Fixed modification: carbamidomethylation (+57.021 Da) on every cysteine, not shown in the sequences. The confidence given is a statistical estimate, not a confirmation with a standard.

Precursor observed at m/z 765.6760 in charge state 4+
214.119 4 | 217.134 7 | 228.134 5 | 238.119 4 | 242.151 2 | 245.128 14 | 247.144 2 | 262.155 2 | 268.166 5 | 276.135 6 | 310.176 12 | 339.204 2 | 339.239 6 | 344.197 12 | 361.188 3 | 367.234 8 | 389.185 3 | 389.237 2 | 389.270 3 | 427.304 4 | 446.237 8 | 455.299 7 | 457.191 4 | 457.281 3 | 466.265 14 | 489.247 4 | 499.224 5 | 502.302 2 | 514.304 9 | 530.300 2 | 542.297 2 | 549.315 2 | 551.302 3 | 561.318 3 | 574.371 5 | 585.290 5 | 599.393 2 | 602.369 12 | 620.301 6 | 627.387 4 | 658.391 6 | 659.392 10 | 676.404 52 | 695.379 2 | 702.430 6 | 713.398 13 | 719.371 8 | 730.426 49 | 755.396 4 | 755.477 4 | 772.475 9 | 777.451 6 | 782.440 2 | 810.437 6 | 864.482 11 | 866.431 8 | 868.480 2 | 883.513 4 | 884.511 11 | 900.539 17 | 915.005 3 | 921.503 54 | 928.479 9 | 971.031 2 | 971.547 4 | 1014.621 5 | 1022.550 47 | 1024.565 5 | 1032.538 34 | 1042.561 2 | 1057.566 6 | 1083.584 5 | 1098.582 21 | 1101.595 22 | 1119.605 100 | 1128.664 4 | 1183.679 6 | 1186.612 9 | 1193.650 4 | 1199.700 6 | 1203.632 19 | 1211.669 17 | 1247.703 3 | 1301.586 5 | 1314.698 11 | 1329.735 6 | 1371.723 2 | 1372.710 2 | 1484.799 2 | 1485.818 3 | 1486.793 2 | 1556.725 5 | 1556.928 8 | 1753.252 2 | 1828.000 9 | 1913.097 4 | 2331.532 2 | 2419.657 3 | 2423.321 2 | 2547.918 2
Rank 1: KINVFQPTEEKPFVLGLPTGSTPLGVYK - 99%
PTMs: none | Calculated mass: 3058.6743 Da | Mass error: +0.2 ppm | Matched intensity: 61% | Precursor neutral mass: 3058.675 Da | Residues whose order the peaks leave open: K1-V4, P7-E9, P12-G16, P23-L24, G25-V26, Y27-K28
Matched peaks: y11 = 1119.605; y9 = 921.503; y6 = 676.404; b6 = 730.426; y10 = 1022.550; y11-18 = 1101.595; internal PF = 245.128; y4 = 466.265; b6-17 = 713.398; b5 = 602.369; internal PFV = 344.197; y2 = 310.176; y8 = 864.482; b11 = 1314.698; b16 = 1828.000; b10 = 1186.612; internal PFVLG = 514.304; internal PLGV = 367.234; b4 = 455.299; internal PF-28 = 217.134; b9 = 1057.566; a6 = 702.430; y7 = 777.451; internal FQ = 276.135; internal IN = 228.134; a5 = 574.371; b10-17^2 = 585.290; internal GLP = 268.166; internal PFVLGL = 627.387; internal PTEE = 457.191; internal NVFQ = 489.247; a4 = 427.304; internal NV = 214.119; internal PFVL = 457.281; internal NVF = 361.188; y11-18^2 = 551.302; internal PLGVY = 530.300; b3-17 = 339.204; internal VF = 247.144

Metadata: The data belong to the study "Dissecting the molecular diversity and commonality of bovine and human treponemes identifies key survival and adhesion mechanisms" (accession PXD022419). Recorded for this sample: organism: Treponema phagedenis; material: cell pellet. Protein cleavage by trypsin. MS used: Q Exactive.